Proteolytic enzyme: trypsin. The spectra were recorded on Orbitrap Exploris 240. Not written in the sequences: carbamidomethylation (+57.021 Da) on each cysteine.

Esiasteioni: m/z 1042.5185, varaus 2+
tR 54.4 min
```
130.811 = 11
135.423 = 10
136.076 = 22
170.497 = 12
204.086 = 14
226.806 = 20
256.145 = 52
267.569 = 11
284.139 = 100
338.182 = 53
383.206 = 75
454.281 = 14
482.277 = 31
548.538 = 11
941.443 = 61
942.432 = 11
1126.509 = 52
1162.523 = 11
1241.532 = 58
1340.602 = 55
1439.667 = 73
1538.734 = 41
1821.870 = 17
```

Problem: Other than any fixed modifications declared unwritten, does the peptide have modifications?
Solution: No modification to report.

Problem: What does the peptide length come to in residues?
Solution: A total of 17 residues.

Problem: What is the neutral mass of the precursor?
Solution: (m/z − 1.00728) × 2 = 2083.022 Da.

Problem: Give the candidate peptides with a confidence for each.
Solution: YVPWVVVDGQPLYDDYR
Estimated probability: 0.90
Could also be: none in contention

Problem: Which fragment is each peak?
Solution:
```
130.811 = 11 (none)
135.423 = 10 (none)
136.076 = 22 (immonium Y)
170.497 = 12 (none)
204.086 = 14 (none)
226.806 = 20 (none)
256.145 = 52 (int. PW-CO)
267.569 = 11 (none)
284.139 = 100 (int. PW)
338.182 = 53 (y2)
383.206 = 75 (int. VPW)
454.281 = 14 (none)
482.277 = 31 (none)
548.538 = 11 (none)
941.443 = 61 (none)
942.432 = 11 (none)
1126.509 = 52 (y9)
1162.523 = 11 (none)
1241.532 = 58 (y10)
1340.602 = 55 (y11)
1439.667 = 73 (y12)
1538.734 = 41 (y13)
1821.870 = 17 (y15)
```

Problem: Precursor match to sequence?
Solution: Error +8.3 ppm vs. calculated m/z 1042.5098.

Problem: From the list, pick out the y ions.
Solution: y2, y9, y10, y11, y12, y13 and y15.